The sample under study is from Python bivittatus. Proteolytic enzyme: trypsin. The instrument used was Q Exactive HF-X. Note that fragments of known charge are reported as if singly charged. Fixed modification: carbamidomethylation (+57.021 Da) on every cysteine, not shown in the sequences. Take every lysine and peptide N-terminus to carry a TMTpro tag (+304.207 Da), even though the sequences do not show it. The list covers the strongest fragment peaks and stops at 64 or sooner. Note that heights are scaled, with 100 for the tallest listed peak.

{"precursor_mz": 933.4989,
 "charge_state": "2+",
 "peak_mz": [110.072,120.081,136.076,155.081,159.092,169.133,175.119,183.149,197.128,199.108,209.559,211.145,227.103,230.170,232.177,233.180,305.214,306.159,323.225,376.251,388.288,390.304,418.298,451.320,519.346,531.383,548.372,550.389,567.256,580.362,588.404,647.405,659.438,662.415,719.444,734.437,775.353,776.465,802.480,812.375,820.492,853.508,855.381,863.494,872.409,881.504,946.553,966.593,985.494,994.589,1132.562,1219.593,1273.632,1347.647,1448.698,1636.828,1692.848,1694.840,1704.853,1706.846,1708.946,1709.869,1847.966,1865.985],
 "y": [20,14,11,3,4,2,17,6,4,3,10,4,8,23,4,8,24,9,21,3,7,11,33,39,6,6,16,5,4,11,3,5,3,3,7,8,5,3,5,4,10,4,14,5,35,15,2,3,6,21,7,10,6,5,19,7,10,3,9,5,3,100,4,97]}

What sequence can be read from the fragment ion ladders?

Precursor m/z 933.4989, charge 2+, neutral mass 1864.983 Da.

y series (read from the C-terminus; start 19.018, water plus a proton):
y1 175.119: +156.101 = R
y2 306.159: +131.040 = M
y? 775.353: +469.194 = a stretch of undetermined residues
y? 872.409: +97.056 = P
y? 985.494: +113.085 = L/I
y? 1132.562: +147.068 = F
y? 1219.593: +87.031 = S
y? 1347.647: +128.054 = Q
y? 1448.698: +101.051 = T
End of the y ladder to MH+: 417.29 = L/I with the terminal +304.21

From a start of one proton (1.007), the b ions read from the N-terminal end:
b1 418.298: +417.291 = L/I with the terminal +304.21
b2 519.346: +101.048 = T
b3 647.405: +128.059 = Q
b4 734.437: +87.032 = S
b5 881.504: +147.067 = F
b6 994.589: +113.085 = L/I

Together the steps give LTQSFLP{469.194}MR, with each open stretch written as its mass. L = Leu or Ile.

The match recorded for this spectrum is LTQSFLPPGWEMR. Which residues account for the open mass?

- PGWE: calculated 469.196, observed 469.194
The whole peptide comes to 1864.983 Da, against 1864.983 measured.

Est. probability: 99%
Annotated peaks: 120.08 imm(F) | 159.09 imm(W) | 175.12 y1 | 305.21 whole tag | 306.16 y2 | 390.30 a1 | 418.30 b1 | 519.35 b2 | 567.26 internal-PPGWE | 647.41 b3 | 734.44 b4 | 775.35 y6 | 853.51 a5 | 855.38 y7-17 | 863.49 b5-18 | 872.41 y7 | 881.50 b5 | 966.59 a6 | 985.49 y8 | 994.59 b6 | 1132.56 y9 | 1219.59 y10 | 1347.65 y11 | 1448.70 y12 | 1865.99 p